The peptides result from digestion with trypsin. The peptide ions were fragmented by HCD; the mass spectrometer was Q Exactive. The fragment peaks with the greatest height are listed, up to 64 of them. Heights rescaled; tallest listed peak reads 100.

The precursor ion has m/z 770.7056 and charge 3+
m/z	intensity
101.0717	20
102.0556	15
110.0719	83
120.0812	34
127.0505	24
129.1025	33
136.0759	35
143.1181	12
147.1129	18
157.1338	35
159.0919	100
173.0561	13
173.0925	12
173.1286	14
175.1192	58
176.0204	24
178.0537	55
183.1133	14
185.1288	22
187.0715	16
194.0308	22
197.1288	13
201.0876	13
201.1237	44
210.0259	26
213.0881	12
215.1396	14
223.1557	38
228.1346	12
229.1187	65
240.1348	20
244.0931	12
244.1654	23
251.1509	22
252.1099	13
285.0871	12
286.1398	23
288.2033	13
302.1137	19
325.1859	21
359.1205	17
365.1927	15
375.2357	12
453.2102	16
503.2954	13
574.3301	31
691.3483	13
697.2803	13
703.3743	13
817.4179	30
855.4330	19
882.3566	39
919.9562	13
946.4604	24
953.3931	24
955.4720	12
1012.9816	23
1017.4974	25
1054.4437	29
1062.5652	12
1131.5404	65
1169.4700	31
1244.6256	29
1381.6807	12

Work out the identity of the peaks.
immonium Q = 101.0717 | immonium E = 102.0556 | immonium H = 110.0719 | b2 = 173.0561 | y1 = 175.1192 | b3 = 286.1398 | y2 = 288.2033 | int LNH = 365.1927 | y3 = 375.2357 | y4 = 503.2954 | y5 = 574.3301 | y12²⁺ = 691.3483 | y6 = 703.3743 | y7 = 817.4179 | y15²⁺ = 855.4330 | y16²⁺ = 919.9562 | y8 = 946.4604 | y17²⁺ = 955.4720 | y18²⁺ = 1012.9816 | y9 = 1017.4974 | y10 = 1131.5404 | y11 = 1244.6256 | y12 = 1381.6807

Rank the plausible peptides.
GDLDAETLNHINAENEAQSLR
Chance of being right: 99%
Other contenders: none close

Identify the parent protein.
IF rod domain-containing protein (A0A1I8GUV3), residues 282 to 302; the same sequence is also encoded elsewhere (other genes: 6).

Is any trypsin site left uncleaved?
It has none.

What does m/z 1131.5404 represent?
m/z 1131.5404 represents y10, namely the last 10 residues (NAENEAQSLR), charge 1+.